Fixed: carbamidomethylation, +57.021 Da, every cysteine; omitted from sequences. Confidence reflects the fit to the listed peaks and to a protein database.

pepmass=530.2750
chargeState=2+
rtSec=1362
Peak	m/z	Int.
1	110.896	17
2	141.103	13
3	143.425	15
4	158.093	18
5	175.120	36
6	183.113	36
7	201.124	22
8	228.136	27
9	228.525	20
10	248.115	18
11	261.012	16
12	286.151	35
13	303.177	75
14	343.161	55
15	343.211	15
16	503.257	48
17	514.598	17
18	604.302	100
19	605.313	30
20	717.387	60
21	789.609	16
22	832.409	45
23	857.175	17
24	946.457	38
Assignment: INDLTAEQR
Probability correct: 99%
Precursor error: -0.2 ppm | Share of listed intensity explained: 68% | Cleavages seen: 7 of 8 | From protein: Probable galactose-1-phosphate uridylyltransferase (Galt, Q9VMA2) | Location: 243-251 | Species: Drosophila melanogaster
Fragment matches: {"158.093": "y1-NH3", "175.120": "y1", "228.136": "b2", "286.151": "y2-NH3", "303.177": "y2", "343.161": "b3", "503.257": "y4", "604.302": "y5", "717.387": "y6", "832.409": "y7", "946.457": "y8"}

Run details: The material is from Drosophila melanogaster. Conditions of this sample: extract: affinity pull-down. enzyme=trypsin. Acquired on Q Exactive with HCD.